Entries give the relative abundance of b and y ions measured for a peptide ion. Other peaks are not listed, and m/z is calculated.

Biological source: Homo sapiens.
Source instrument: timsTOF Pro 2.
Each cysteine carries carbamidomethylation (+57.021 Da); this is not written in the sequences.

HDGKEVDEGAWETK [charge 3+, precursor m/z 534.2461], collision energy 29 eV
(248.160, 54) (y2)
(284.130, 52) (b5^2)
(310.115, 4) (b3)
(333.664, 81) (b6^2)
(391.177, 82) (b7^2)
(438.210, 31) (b4)
(455.699, 49) (b8^2)
(519.728, 53) (b10^2)
(563.282, 27) (y4)
(567.252, 59) (b5)
(612.768, 66) (b11^2)
(634.320, 40) (y5)
(666.321, 31) (b6)
(674.823, 78) (y12^2)
(677.289, 63) (b12^2)
(691.341, 81) (y6)
(727.813, 64) (b13^2)
(732.336, 55) (y13^2)
(781.348, 58) (b7)
(820.384, 68) (y7)
(910.390, 100) (b8)
(935.411, 59) (y8)
(967.412, 49) (b9)
(1034.479, 63) (y9)
(1038.449, 45) (b10)
(1163.521, 37) (y10)
(1224.528, 61) (b11)

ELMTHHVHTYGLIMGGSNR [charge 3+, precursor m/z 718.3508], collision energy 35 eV
(433.215, 52) (y4)
(490.237, 100) (y5)
(493.237, 58) (b8^2)
(543.761, 52) (b9^2)
(612.281, 27) (b5)
(621.277, 96) (y6)
(625.293, 53) (b10^2)
(653.322, 72) (y12^2)
(653.804, 96) (b11^2)
(710.346, 75) (b12^2)
(734.361, 62) (y7)
(749.340, 41) (b6)
(766.888, 98) (b13^2)
(771.386, 61) (y14^2)
(832.408, 49) (b14^2)
(839.915, 64) (y15^2)
(847.445, 54) (y8)
(848.408, 35) (b7)
(890.439, 32) (y16^2)
(904.467, 55) (y9)
(955.959, 63) (y17^2)
(985.467, 25) (b8)
(1067.530, 85) (y10)
(1168.578, 57) (y11)
(1404.705, 34) (y13)

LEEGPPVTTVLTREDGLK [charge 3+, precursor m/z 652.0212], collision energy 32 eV
(616.846, 58) (y11^2)
(623.304, 66) (b6)
(717.389, 61) (y6)
(763.433, 80) (y14^2)
(791.944, 100) (y15^2)
(823.420, 59) (b8)
(856.465, 26) (y16^2)
(920.986, 80) (y17^2)
(1428.806, 44) (y13)

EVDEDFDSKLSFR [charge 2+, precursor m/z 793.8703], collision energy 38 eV
(409.219, 65) (y3)
(473.188, 100) (b4)
(522.303, 83) (y4)
(588.215, 49) (b5)
(650.398, 65) (y5)
(735.283, 93) (b6)
(737.430, 80) (y6)
(850.310, 83) (b7)
(852.457, 69) (y7)
(999.526, 90) (y8)
(1114.553, 69) (y9)
(1178.521, 65) (b10)
(1358.622, 54) (y11)

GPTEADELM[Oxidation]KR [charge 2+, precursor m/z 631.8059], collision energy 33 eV
(450.249, 100) (y3)
(563.333, 97) (y4)
(807.403, 80) (y6)
(878.440, 51) (y7)
(1007.483, 65) (y8)
(1108.530, 21) (y9)